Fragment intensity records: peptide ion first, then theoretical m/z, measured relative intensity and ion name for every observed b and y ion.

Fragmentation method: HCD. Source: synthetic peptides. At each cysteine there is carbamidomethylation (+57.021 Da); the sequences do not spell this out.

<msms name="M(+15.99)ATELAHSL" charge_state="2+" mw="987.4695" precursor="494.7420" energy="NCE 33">
<peaks>
<pt moz="110.071" relInt="0.94" ion="imm(H)"/>
<pt moz="132.102" relInt="0.09" ion="y1"/>
<pt moz="219.080" relInt="0.98" ion="b2"/>
<pt moz="219.134" relInt="0.31" ion="y2"/>
<pt moz="270.661" relInt="0.03" ion="y5++"/>
<pt moz="320.127" relInt="0.12" ion="b3"/>
<pt moz="356.193" relInt="1.00" ion="y3"/>
<pt moz="385.679" relInt="0.06" ion="b7++"/>
<pt moz="427.230" relInt="0.55" ion="y4"/>
<pt moz="429.195" relInt="0.10" ion="b8++"/>
<pt moz="449.170" relInt="0.05" ion="b4"/>
<pt moz="540.314" relInt="0.46" ion="y5"/>
<pt moz="562.254" relInt="0.04" ion="b5"/>
<pt moz="633.291" relInt="0.14" ion="b6"/>
<pt moz="669.357" relInt="0.38" ion="y6"/>
<pt moz="770.404" relInt="0.63" ion="y7"/>
<pt moz="841.441" relInt="0.24" ion="y8"/>
</peaks>
</msms>

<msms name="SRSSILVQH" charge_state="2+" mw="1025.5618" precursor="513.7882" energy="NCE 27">
<peaks>
<pt moz="156.077" relInt="0.83" ion="y1"/>
<pt moz="244.140" relInt="0.02" ion="b2"/>
<pt moz="284.135" relInt="0.13" ion="y2"/>
<pt moz="322.690" relInt="0.03" ion="b6++"/>
<pt moz="372.224" relInt="0.04" ion="b7++"/>
<pt moz="383.204" relInt="0.07" ion="y3"/>
<pt moz="436.253" relInt="0.02" ion="b8++"/>
<pt moz="496.288" relInt="0.05" ion="y4"/>
<pt moz="531.289" relInt="0.08" ion="b5"/>
<pt moz="644.373" relInt="0.29" ion="b6"/>
<pt moz="743.441" relInt="0.53" ion="b7"/>
<pt moz="783.436" relInt="0.03" ion="y7"/>
<pt moz="871.500" relInt="1.00" ion="b8"/>
</peaks>
</msms>

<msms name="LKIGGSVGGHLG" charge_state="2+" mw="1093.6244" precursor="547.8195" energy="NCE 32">
<peaks>
<pt moz="189.123" relInt="0.17" ion="y2"/>
<pt moz="242.186" relInt="0.49" ion="b2"/>
<pt moz="326.182" relInt="0.15" ion="y3"/>
<pt moz="355.270" relInt="0.23" ion="b3"/>
<pt moz="427.230" relInt="0.03" ion="y10++"/>
<pt moz="440.225" relInt="0.13" ion="y5"/>
<pt moz="453.761" relInt="0.22" ion="b10++"/>
<pt moz="491.277" relInt="0.30" ion="y11++"/>
<pt moz="510.303" relInt="0.06" ion="b11++"/>
<pt moz="539.294" relInt="0.09" ion="y6"/>
<pt moz="626.326" relInt="0.07" ion="y7"/>
<pt moz="683.347" relInt="0.14" ion="y8"/>
<pt moz="740.369" relInt="0.68" ion="y9"/>
<pt moz="769.457" relInt="0.07" ion="b9"/>
<pt moz="853.453" relInt="1.00" ion="y10"/>
<pt moz="906.516" relInt="0.17" ion="b10"/>
<pt moz="981.548" relInt="0.03" ion="y11"/>
</peaks>
</msms>

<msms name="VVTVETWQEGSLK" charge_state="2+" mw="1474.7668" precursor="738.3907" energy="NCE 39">
<peaks>
<pt moz="147.113" relInt="0.41" ion="y1"/>
<pt moz="199.144" relInt="1.00" ion="b2"/>
<pt moz="260.197" relInt="0.15" ion="y2"/>
<pt moz="300.192" relInt="0.43" ion="b3"/>
<pt moz="347.229" relInt="0.13" ion="y3"/>
<pt moz="404.250" relInt="0.62" ion="y4"/>
<pt moz="533.293" relInt="0.53" ion="y5"/>
<pt moz="661.352" relInt="0.32" ion="y6"/>
<pt moz="847.431" relInt="0.37" ion="y7"/>
<pt moz="948.479" relInt="0.43" ion="y8"/>
<pt moz="1077.521" relInt="0.47" ion="y9"/>
<pt moz="1176.589" relInt="0.12" ion="y10"/>
<pt moz="1277.637" relInt="0.18" ion="y11"/>
<pt moz="1376.706" relInt="0.03" ion="y12"/>
</peaks>
</msms>

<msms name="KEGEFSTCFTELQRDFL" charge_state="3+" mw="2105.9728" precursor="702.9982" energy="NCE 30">
<peaks>
<pt moz="132.102" relInt="0.55" ion="y1"/>
<pt moz="258.145" relInt="0.07" ion="b2"/>
<pt moz="279.170" relInt="0.19" ion="y2"/>
<pt moz="315.166" relInt="0.03" ion="b3"/>
<pt moz="339.658" relInt="0.01" ion="b6++"/>
<pt moz="390.182" relInt="0.04" ion="b7++"/>
<pt moz="396.224" relInt="0.08" ion="y6++"/>
<pt moz="444.209" relInt="0.16" ion="b4"/>
<pt moz="470.197" relInt="0.04" ion="b8++"/>
<pt moz="511.269" relInt="0.03" ion="y8++"/>
<pt moz="543.732" relInt="0.03" ion="b9++"/>
<pt moz="550.298" relInt="0.53" ion="y4"/>
<pt moz="591.277" relInt="0.23" ion="b5"/>
<pt moz="594.255" relInt="0.18" ion="b10++"/>
<pt moz="658.777" relInt="0.07" ion="b11++"/>
<pt moz="678.357" relInt="1.00" ion="y5"/>
<pt moz="779.357" relInt="0.30" ion="b7"/>
<pt moz="791.441" relInt="0.96" ion="y6"/>
<pt moz="857.399" relInt="0.10" ion="b14++"/>
<pt moz="914.912" relInt="0.66" ion="b15++"/>
<pt moz="920.484" relInt="0.67" ion="y7"/>
<pt moz="939.388" relInt="0.42" ion="b8"/>
<pt moz="988.446" relInt="0.29" ion="b16++"/>
<pt moz="989.946" relInt="0.05" ion="y16++"/>
<pt moz="1021.531" relInt="0.59" ion="y8"/>
<pt moz="1086.456" relInt="0.19" ion="b9"/>
<pt moz="1168.600" relInt="0.17" ion="y9"/>
<pt moz="1187.504" relInt="0.07" ion="b10"/>
<pt moz="1316.546" relInt="0.11" ion="b11"/>
<pt moz="1328.630" relInt="0.02" ion="y10"/>
<pt moz="1429.630" relInt="0.02" ion="b12"/>
</peaks>
</msms>

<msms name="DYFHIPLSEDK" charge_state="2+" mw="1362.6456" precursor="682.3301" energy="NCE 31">
<peaks>
<pt moz="147.113" relInt="0.10" ion="y1"/>
<pt moz="262.140" relInt="0.21" ion="y2"/>
<pt moz="279.098" relInt="0.15" ion="b2"/>
<pt moz="391.182" relInt="0.04" ion="y3"/>
<pt moz="426.166" relInt="0.02" ion="b3"/>
<pt moz="469.751" relInt="0.16" ion="y8++"/>
<pt moz="478.214" relInt="0.15" ion="y4"/>
<pt moz="543.285" relInt="0.12" ion="y9++"/>
<pt moz="563.225" relInt="0.52" ion="b4"/>
<pt moz="591.298" relInt="0.04" ion="y5"/>
<pt moz="624.817" relInt="0.05" ion="y10++"/>
<pt moz="676.309" relInt="0.29" ion="b5"/>
<pt moz="688.351" relInt="1.00" ion="y6"/>
<pt moz="773.362" relInt="0.01" ion="b6"/>
<pt moz="801.435" relInt="0.25" ion="y7"/>
<pt moz="886.446" relInt="0.02" ion="b7"/>
<pt moz="938.494" relInt="0.12" ion="y8"/>
<pt moz="1085.563" relInt="0.04" ion="y9"/>
<pt moz="1102.520" relInt="0.01" ion="b9"/>
<pt moz="1217.547" relInt="0.01" ion="b10"/>
</peaks>
</msms>